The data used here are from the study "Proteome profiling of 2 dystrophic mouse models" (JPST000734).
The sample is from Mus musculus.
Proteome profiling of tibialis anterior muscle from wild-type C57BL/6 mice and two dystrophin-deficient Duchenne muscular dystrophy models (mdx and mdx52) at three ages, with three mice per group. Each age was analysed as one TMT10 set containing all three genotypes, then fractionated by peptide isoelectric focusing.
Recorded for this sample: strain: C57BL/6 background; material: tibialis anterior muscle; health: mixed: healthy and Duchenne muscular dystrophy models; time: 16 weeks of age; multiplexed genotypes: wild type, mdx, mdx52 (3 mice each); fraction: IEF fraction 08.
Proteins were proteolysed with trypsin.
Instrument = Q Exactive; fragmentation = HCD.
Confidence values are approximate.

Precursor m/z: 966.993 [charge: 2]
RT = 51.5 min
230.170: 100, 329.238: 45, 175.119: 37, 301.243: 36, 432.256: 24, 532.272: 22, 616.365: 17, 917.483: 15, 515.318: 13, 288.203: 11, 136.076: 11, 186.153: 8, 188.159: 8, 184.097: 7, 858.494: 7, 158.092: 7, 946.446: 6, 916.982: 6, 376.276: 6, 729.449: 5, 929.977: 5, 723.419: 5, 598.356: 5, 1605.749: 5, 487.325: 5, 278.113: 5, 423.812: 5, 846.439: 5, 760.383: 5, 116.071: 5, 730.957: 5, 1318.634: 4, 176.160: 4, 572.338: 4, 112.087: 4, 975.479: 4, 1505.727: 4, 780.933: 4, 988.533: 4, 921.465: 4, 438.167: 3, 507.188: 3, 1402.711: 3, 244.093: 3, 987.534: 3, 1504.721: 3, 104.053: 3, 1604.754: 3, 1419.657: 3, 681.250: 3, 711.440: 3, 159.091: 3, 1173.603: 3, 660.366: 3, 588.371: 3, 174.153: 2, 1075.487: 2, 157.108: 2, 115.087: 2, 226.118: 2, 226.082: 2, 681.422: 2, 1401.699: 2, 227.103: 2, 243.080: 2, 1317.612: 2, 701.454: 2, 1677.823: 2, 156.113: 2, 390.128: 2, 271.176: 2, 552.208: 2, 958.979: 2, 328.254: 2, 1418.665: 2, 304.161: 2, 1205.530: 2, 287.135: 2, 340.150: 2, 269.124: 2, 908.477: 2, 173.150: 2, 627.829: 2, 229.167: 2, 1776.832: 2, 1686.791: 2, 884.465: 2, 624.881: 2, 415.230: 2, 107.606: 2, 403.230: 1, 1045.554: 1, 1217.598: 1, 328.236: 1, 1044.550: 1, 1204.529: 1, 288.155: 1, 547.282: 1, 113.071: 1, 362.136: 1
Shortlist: {"[TMT6plex]-VWTIEEGELDK[Succinyl]ER": "uncertain"}
Fragment ions:
  112.087 imm. R-NH3
  157.108 y1-H2O
  158.092 y1-NH3
  159.091 imm. W
  175.119 y1
  230.170 tag ion
  287.135 y2-NH3
  301.243 a1
  304.161 y2
  329.238 b1
  487.325 a2
  515.318 b2
  532.272 y3
  588.371 a3
  598.356 b3-H2O
  616.365 b3
  701.454 a4
  711.440 b4-H2O
  729.449 b4
  760.383 y5
  858.494 b5
  946.446 y7
  987.534 b6
  988.533 b6 isotope
  1044.550 b7
  1045.554 b7 isotope
  1075.487 y8
  1173.603 b8
  1204.529 y9
  1205.530 y9 isotope
  1317.612 y10
  1401.699 b10
  1402.711 b10 isotope
  1418.665 y11
  1419.657 y11 isotope
  1604.754 y12
  1605.749 y12 isotope